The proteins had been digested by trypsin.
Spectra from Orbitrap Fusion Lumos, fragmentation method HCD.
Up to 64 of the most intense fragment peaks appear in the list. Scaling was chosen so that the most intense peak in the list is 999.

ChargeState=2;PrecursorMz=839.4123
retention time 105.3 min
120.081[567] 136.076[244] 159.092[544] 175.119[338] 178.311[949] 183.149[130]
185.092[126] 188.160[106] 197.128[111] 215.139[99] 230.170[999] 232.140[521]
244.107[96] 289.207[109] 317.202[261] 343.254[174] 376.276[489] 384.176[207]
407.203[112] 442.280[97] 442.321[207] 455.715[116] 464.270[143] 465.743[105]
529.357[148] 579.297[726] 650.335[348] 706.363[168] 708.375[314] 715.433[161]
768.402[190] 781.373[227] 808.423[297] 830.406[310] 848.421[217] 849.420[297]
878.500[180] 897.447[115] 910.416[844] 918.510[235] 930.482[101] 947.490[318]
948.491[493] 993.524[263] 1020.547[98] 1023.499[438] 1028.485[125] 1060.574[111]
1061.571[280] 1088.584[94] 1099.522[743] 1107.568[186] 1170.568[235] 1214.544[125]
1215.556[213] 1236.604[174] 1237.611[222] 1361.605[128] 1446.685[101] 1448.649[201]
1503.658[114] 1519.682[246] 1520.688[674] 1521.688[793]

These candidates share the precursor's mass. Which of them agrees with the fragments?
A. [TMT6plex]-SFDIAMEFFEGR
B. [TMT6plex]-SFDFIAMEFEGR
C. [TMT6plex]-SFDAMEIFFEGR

Candidate C.

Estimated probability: 99%
Peaks accounted for: immonium F = 120.081, y1 = 175.119, intact tag = 230.170, y2 = 232.140, a1 = 289.207, b1 = 317.202, b2 = 464.270, b3 = 579.297, b4 = 650.335, y6 = 768.402, b5 = 781.373, prec-H2O^2 = 830.406, y7 = 897.447, b6 = 910.416, b7 = 1023.499, y8 = 1028.485, y9 = 1099.522, b8 = 1170.568, y10 = 1214.544, b10 = 1446.685